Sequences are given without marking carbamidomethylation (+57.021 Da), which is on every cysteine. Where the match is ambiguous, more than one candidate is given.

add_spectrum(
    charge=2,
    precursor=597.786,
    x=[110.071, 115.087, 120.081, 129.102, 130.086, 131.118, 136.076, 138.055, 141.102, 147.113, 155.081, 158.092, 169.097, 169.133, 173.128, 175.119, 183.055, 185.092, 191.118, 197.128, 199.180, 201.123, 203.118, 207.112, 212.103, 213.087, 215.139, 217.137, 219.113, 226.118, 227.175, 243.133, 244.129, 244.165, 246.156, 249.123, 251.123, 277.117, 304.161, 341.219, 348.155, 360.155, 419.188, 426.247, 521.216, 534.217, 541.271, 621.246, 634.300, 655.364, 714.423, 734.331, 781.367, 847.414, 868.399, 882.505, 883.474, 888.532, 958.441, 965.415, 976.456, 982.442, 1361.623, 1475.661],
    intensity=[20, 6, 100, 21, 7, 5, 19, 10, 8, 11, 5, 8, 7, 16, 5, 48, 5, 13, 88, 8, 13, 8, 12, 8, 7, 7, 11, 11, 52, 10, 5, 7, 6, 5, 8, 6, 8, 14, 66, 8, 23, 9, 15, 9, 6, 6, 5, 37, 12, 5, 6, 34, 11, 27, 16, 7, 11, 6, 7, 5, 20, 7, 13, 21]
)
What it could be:
#1 AFELLSDDER (0.99)
Formula: C51H79N13O20 | Calculated monoisotopic mass: 1193.5564 Da | Matched intensity: 60% | Cleavages seen: 8 of 9 | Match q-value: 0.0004
Identified fragments: 120.081 F immonium, 191.118 a2, 304.161 y2, 219.113 b2, 175.119 y1, 621.246 y5, 734.331 y6, 847.414 y7, 348.155 b3, 976.456 y8, 419.188 y3, 277.117 int FE, 199.180 int LL-CO, 215.139 int EL-CO, 158.092 y1-NH3, 201.123 int LS, 243.133 int EL, 958.441 y8-H2O, 534.217 y4, 249.123 int FE-CO, 173.128 int LS-CO, 227.175 int LL

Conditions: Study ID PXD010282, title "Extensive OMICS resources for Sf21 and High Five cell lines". Organisms in this study: Spodoptera frugiperda and Trichoplusia ni. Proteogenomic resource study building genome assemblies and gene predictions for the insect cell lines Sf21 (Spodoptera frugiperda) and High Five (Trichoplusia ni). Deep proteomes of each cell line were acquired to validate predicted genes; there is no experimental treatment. Conditions of this sample: strain: Sf21; material: cells; extract: tryptic peptides, high pH reversed-phase prefractionated; method: MaxQuant Andromeda peak list, HCD FTMS. The proteins underwent trypsin digestion. Multiply charged fragments may be listed at their singly charged m/z, since the data were charge-deconvoluted.